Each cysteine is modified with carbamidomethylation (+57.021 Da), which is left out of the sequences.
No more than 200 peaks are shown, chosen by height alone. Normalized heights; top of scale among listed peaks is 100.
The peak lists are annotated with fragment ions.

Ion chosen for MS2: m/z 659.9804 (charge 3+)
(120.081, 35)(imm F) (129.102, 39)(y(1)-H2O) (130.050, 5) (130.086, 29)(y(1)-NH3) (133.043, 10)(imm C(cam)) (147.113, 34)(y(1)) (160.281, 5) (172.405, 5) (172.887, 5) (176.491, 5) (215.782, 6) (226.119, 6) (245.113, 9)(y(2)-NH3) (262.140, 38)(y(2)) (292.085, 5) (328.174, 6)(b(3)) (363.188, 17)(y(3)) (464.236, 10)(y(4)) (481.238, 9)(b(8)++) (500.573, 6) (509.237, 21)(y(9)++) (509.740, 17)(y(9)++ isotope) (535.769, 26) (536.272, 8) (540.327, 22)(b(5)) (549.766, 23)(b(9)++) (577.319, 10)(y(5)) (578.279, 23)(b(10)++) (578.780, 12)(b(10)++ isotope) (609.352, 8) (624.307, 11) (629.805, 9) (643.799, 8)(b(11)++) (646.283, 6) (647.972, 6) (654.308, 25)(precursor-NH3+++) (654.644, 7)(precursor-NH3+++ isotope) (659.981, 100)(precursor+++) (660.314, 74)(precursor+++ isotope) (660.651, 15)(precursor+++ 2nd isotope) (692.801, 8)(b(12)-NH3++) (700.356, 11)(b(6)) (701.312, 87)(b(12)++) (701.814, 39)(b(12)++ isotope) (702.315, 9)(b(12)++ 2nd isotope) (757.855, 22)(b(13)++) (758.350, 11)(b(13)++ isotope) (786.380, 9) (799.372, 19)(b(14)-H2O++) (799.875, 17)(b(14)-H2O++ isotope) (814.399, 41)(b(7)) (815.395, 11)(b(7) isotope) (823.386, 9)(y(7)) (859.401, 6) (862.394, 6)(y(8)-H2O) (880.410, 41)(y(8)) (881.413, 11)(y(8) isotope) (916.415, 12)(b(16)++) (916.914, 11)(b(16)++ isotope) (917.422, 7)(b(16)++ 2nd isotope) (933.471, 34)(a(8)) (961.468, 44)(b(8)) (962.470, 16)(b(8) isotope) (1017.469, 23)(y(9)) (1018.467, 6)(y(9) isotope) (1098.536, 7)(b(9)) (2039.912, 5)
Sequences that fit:
  GRNVLCNFHGMDLTTDK 0.99
Modifications: only the fixed ones; Formula: C82H132N26O27S2; Calculated monoisotopic mass: 1976.9197 Da; Bonds covered: 13 of 16; Source protein: Small ribosomal subunit protein eS1 (LOC113498677, A0A7E5W2S7); Residues: 96-112; Measured neutral mass: 1976.919 Da; Order not shown by the fragments: G1-N3, V4-L5

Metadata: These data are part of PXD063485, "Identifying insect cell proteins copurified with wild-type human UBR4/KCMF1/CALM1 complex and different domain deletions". The biological source of the sample is Trichoplusia ni. Proteins were cut into peptides with trypsin. These are HCD spectra acquired on Orbitrap Exploris 480.